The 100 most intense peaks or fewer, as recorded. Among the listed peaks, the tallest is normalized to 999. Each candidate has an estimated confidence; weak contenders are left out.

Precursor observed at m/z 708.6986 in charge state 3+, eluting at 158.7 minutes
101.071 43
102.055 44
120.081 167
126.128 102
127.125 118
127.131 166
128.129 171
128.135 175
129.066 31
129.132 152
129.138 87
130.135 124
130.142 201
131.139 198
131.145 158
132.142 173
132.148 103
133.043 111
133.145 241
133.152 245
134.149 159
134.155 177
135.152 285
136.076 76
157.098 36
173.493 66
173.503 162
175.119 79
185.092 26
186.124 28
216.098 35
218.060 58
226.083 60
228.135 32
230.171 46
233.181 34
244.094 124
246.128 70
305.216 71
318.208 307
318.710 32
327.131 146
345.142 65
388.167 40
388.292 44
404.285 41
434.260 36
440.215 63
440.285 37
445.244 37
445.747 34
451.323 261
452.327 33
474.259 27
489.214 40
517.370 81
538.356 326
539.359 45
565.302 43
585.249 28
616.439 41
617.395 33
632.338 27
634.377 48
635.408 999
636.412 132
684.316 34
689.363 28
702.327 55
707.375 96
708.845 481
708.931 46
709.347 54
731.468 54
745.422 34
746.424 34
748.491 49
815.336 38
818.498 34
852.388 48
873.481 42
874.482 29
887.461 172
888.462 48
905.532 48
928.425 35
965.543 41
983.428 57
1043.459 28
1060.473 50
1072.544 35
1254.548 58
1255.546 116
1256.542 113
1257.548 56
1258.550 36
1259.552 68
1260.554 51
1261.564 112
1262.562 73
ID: NETLGGTC(+57.02)LNVGC(+57.02)IPSK(+304.21) [very strong, 99%]
Theoretical neutral mass: 2123.0676 Da | Protein's organism: Mus musculus | Order not shown by the fragments: N1-E2, L4-N10, G12-C13
Fragment ions:
imm E	102.055
reporter	126.128
reporter	127.125
reporter	127.131
reporter	128.129
reporter	128.135
reporter	129.132
reporter	129.138
reporter	130.135
reporter	130.142
reporter	131.139
reporter	131.145
reporter	132.142
reporter	132.148
imm C(cam)	133.043
reporter	133.145
reporter	133.152
reporter	134.149
reporter	134.155
reporter	135.152
int. VG	157.098
int. PS	185.092
a2	216.098
int. GC(+57.02)	218.060
b2-18	226.083
int. LN	228.135
b2	244.094
intact tag	305.216
y3^2	318.208
y3^2 13C	318.710
b3-18	327.131
b3	345.142
int. C(+57.02)LN	388.167
b4-18	440.215
y1	451.323
y1 13C	452.327
int. TC(+57.02)LN	489.214
y2	538.356
y2 13C	539.359
y3-18	617.395
y3	635.408
y3 13C	636.412
y4-17	731.468
y4	748.491
b8-18	815.336
b9-18	928.425
y6	965.543
b10-17	1043.459
b10	1060.473

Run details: The sample comes from Mus musculus. The protease used was trypsin. Instrument = Orbitrap Fusion; fragmentation = HCD.